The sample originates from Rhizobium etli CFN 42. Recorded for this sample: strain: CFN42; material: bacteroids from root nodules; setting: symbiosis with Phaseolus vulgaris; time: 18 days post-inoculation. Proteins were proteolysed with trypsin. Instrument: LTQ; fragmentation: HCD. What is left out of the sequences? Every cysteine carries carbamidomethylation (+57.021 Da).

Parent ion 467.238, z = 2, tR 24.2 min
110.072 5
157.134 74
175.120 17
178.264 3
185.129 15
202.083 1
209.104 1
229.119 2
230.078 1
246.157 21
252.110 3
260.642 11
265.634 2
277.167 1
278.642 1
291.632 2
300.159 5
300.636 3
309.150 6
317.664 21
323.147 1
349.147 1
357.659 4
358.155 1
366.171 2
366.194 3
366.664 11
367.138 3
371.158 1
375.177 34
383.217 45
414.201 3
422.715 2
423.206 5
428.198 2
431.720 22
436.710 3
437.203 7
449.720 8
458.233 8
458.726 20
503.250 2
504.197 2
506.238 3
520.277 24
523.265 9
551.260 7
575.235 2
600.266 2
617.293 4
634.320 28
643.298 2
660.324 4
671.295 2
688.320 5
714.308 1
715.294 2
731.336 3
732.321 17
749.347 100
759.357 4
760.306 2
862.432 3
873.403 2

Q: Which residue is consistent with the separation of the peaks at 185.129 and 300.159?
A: Gap of 115.030 observed, consistent with residue mass 115.027 for aspartate (D).

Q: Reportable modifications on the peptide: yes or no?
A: No, none.

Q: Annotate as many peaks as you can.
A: H immonium (110.07), a2 (157.13), y1 (175.12), b2 (185.13), int(DN-CO) (202.08), int(HA) (209.10), int(ID) (229.12), int(DN) (230.08), y2 (246.16), int(NH) (252.11), y4++ (260.64), b3 (300.16), y5-NH3++ (309.15), y5++ (317.66), y6-H2O++ (366.17), y3-NH3 (366.19), y6-NH3++ (366.66), int(DNH) (367.14), y6++ (375.18), y3 (383.22), b4 (414.20), y7-H2O++ (422.72), y7-NH3++ (423.21), y7++ (431.72), precursor-H2O++ (458.23), precursor-NH3++ (458.73), y4-NH3 (503.25), int(DNHH) (504.20), y4 (520.28), a5 (523.27), b5 (551.26), y5-NH3 (617.29), y5 (634.32), a6 (660.32), b6-NH3 (671.30), b6 (688.32), y6-H2O (731.34), y6-NH3 (732.32), y6 (749.35), b7 (759.36), y7 (862.43)

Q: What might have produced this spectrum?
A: AIDNHHAR
Probability: 99%
Lower-ranked matches: nothing close

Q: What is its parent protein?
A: Myo-inositol catabolism protein (iolE, Q2KAJ0), residues 196 to 203.

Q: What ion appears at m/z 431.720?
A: At m/z 431.720 the ion is y7++, which denotes the last 7 residues (IDNHHAR), charge 2+.

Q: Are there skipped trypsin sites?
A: None present.

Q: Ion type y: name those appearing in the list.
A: y1, y2, y3, y4, y5, y6 and y7.